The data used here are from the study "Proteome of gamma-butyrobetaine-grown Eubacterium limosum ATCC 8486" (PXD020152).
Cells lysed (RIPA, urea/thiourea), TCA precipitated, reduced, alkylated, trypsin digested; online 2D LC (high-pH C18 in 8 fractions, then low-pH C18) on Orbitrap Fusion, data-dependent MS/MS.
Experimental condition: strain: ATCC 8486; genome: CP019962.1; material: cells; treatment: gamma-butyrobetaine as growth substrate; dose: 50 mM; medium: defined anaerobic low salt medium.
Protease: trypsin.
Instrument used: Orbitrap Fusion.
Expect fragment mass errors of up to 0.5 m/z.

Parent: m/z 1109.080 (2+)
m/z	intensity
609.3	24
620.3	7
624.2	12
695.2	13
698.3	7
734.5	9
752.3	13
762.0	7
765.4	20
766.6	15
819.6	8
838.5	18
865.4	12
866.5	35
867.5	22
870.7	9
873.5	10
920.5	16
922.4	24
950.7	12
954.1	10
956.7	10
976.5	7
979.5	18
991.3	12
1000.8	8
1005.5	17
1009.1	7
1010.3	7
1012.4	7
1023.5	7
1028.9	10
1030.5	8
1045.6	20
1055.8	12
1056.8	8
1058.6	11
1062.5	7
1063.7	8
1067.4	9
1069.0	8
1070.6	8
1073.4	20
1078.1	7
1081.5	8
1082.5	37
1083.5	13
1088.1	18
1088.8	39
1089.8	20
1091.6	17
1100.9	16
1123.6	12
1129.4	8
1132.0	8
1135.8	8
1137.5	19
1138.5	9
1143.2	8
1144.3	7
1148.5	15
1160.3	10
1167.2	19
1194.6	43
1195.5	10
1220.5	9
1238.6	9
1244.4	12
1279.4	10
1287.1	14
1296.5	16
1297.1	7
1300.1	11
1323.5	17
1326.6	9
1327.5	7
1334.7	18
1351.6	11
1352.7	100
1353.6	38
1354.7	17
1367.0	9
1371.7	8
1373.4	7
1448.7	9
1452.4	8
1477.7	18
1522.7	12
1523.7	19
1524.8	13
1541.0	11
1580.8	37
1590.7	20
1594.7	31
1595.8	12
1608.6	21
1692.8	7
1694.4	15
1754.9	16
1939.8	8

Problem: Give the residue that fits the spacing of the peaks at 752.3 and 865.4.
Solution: Observed 113.1, residue mass 113.1, matched to leucine or isoleucine (L/I).

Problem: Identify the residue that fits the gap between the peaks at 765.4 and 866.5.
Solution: A residue mass of 101.0, that of threonine (T), matches the observed gap of 101.1.

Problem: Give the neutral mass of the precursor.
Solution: M = (m/z − 1.00728) × 2 = 2216.145 Da.

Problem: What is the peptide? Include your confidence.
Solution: VDYFVAGIGTGGTITGVGEYLK (almost certain, 99%)

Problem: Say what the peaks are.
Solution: {"1352.7": "y14", "1194.6": "y12", "1353.6": "y14 iso1", "866.5": "y8", "609.3": "y5", "922.4": "b9", "867.5": "y8 iso1", "1608.6": "b17", "765.4": "y7", "1137.5": "y11 or b12", "979.5": "y9", "1005.5": "b10-H2O", "920.5": "y19^2+", "695.2": "b6", "752.3": "b7", "1522.7": "y16", "624.2": "b5", "865.4": "b8", "1351.6": "b14", "1195.5": "y12 iso1", "1238.6": "b13", "1220.5": "b13-H2O", "1448.7": "y15-NH3", "1063.7": "y10-NH3", "762.0": "y16^2+", "1692.8": "y18", "1023.5": "b10"}

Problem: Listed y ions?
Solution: y5, y7, y8, y9, y12, y14, y16, y18 and y19.

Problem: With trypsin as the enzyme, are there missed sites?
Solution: Missed cleavages: none.

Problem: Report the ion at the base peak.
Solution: Ion: y14. m/z: 1352.7. Corresponds to the last 14 residues (GTGGTITGVGEYLK), charge 1+.